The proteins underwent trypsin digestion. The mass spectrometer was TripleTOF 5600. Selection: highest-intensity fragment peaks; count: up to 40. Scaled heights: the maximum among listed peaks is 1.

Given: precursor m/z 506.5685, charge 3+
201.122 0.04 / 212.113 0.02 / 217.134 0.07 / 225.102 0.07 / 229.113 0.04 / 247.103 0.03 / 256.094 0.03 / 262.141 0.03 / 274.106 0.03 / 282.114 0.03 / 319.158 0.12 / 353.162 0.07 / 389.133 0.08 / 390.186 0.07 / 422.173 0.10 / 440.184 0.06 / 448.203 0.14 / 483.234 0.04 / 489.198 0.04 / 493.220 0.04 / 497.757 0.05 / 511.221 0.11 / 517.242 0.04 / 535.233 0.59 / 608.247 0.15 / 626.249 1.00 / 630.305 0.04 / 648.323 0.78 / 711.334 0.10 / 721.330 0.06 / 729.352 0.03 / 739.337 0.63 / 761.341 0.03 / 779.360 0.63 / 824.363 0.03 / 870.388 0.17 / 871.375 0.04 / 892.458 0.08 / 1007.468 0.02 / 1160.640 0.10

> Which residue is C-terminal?
K, lysine.

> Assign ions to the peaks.
626.249 is b7 | 648.323 is y6 | 779.360 is y7 | 739.337 is b8 | 535.233 is y5 | 870.388 is b9 | 608.247 is b7-H2O | 448.203 is y4 | 319.158 is y3 | 511.221 is b6 | 422.173 is b5-H2O | 892.458 is y8 | 389.133 is SEGD internal | 225.102 is b2 | 353.162 is b4 | 390.186 is y7^2 | 440.184 is b5 | 721.330 is b8-H2O | 630.305 is y6-H2O | 201.122 is LS internal | 483.234 is b10-H2O^2 | 493.220 is b6-H2O | 262.141 is y2 | 761.341 is y7-H2O | 1007.468 is y9

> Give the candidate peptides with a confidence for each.
HSGASADIMLSEGDK - firm, 99%